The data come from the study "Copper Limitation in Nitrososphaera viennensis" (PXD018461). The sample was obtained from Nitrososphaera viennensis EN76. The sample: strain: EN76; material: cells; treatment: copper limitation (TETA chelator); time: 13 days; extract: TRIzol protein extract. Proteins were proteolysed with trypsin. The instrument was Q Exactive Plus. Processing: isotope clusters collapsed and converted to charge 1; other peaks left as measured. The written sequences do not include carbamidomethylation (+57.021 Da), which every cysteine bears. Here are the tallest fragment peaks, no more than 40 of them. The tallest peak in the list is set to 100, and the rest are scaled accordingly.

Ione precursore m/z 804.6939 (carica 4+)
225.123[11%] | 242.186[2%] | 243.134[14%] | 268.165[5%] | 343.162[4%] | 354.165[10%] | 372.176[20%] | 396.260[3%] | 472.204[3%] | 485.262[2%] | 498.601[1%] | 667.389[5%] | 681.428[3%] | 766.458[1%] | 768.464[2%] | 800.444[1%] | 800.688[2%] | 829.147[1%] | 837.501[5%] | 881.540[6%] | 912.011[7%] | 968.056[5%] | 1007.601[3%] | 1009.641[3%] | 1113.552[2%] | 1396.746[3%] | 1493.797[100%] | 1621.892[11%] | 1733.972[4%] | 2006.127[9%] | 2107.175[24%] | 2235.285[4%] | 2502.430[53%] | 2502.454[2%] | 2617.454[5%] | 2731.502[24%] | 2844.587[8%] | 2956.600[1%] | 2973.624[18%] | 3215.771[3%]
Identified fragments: 1113.552 [y9], 1396.746 [y12], 1493.797 [y13], 498.601 [y13³⁺], 1621.892 [y14], 968.056 [y17²⁺], 2006.127 [y18], 2107.175 [y19], 2235.285 [y20], 2502.430 [y23], 2617.454 [y24], 2731.502 [y25], 2844.587 [y26], 2973.624 [y27], 243.134 [b2], 372.176 [b3], 485.262 [b4], 2956.600 [y27-NH3], 225.123 [b2-H2O], 354.165 [b3-H2O], 800.444 [precursor-NH3⁴⁺], 3215.771 [precursor], 242.186 [internal LK], 268.165 [internal PGL], 343.162 [internal IND], 396.260 [internal PGLK], 472.204 [internal EIND], 800.688 [precursor-NH3⁴⁺ M+1]
Rank 1: EIEINDPGLKTAISLKPAVLPNTFGRHER (prob. 90%)
Elemental formula: C143H235N41O43; Calculated mass: 3214.7462 Da; Explained intensity: 90%; Cleavages seen: 13 of 28; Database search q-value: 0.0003; Precursor neutral mass: 3214.746 Da